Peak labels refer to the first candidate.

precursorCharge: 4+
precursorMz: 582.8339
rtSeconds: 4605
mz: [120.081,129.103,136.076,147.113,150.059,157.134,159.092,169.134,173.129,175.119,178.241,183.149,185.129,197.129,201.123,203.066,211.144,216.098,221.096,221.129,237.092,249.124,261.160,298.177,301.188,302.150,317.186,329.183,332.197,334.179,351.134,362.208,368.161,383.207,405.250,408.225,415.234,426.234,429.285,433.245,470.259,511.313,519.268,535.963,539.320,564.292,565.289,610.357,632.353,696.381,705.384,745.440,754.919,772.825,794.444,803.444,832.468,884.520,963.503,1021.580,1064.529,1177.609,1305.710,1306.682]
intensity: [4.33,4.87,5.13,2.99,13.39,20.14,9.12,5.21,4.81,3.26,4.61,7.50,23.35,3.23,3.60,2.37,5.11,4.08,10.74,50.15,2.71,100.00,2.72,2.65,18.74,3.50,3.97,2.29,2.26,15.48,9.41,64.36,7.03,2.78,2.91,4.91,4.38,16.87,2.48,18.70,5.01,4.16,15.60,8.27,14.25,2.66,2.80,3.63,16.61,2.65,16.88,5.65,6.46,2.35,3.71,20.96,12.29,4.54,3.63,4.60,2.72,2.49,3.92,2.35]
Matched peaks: b2 185.129, y15 2+ 803.444, a2 157.134, y3 301.188, y13 2+ 705.384, int(PLSQ) 426.234, int(PLSQI) 539.320, y15 3+ 535.963, y14 2+ 754.919, y1-H2O 129.103, y9 1021.580, y8 884.520, y15-H2O 2+ 794.444, b6 610.357, y1 147.113, int(PLS) 298.177, y13-H2O 2+ 696.381, y4 429.285, int(LSQ) 329.183
Call: ALPLSQIPVGTMVHNVELKPGK (90%)
Molecular formula: C105H178N28O29S
Precursor error: +1.3 ppm
Matched intensity: 28%
Backbone bonds with an ion: 10 of 21
Protein match: Large ribosomal subunit protein uL2 (rplB, Q2RFQ0)
Protein positions: 129-150
Residues whose order the peaks leave open: A1-L2, P3-Q6, G10-V13, N15-L18, P20-G21

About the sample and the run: The sample analysed here came from Moorella thermoacetica ATCC 39073. Proteomics of the Moorella thermoacetica-CdS photosynthetic biohybrid system, aiming to clarify electron transport, CO2 fixation and energy production. Digested with trypsin. Mass spectrometer: Orbitrap Fusion Lumos. Fragmentation method: HCD.